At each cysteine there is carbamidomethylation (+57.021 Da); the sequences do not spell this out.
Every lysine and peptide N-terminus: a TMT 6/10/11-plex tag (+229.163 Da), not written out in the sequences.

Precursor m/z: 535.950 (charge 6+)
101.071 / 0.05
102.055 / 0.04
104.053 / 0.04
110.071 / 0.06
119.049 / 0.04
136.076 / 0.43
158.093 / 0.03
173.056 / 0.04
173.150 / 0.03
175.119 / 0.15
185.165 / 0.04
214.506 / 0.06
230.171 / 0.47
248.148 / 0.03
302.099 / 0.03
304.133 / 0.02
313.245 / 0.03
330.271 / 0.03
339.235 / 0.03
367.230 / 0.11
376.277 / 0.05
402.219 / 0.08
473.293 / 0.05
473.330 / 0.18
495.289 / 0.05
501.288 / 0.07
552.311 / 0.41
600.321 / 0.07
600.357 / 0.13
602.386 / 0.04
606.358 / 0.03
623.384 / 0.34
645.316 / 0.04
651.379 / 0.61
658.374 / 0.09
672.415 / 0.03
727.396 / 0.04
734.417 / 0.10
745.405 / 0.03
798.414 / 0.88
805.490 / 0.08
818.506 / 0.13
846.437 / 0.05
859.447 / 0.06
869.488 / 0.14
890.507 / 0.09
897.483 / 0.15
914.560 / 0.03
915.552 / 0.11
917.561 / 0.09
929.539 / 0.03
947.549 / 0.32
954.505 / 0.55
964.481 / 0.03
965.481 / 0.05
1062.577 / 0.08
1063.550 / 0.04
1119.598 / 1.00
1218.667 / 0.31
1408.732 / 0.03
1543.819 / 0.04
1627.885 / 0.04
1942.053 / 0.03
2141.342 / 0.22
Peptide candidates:
1) HQGVM[Oxidation]VGMGQKDSYVGDEAQSKR [near certain]
Molecular formula: C127[13C]12H227N36[15N]3O43S2
Matched intensity: 79%
Fragment matches:
1119.598 → y8
798.414 → b5
651.379 → b4
954.505 → b7
230.171 → intact tag
136.076 → Y immonium
552.311 → b3
623.384 → a4
947.549 → y6
1218.667 → y9
897.483 → b6
175.119 → y1
869.488 → a6
818.506 → y5
367.230 → b1
734.417 → b5-CH4SO
890.507 → b7-CH4SO
658.374 → GQKD internal
1062.577 → y7
110.071 → H immonium
101.071 → Q immonium
473.293 → KD internal
495.289 → b2
104.053 → M immonium
173.056 → GD internal
1627.885 → b11
602.386 → y3-NH3
102.055 → E immonium
248.148 → b2++
302.099 → GDE internal
929.539 → y6-H2O
339.235 → a1
158.093 → y1-NH3
304.133 → GVM[Oxidation] internal

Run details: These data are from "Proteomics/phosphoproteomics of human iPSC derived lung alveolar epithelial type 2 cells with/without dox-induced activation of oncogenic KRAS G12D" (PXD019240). Organism: Homo sapiens. Experimental condition: strain: iPSC line with NKX2-1 GFP and SFTPC tdTomato reporters; material: iPSC-derived alveolar epithelial type 2 cells; genotype: doxycycline-inducible KRAS G12D in AAVS1; extract: whole proteome; tmt mix: doxycycline vs vehicle. Cleaved with trypsin. The measurements were made on Q Exactive HF-X. Processing: isotope clusters collapsed and converted to charge 1; other peaks left as measured.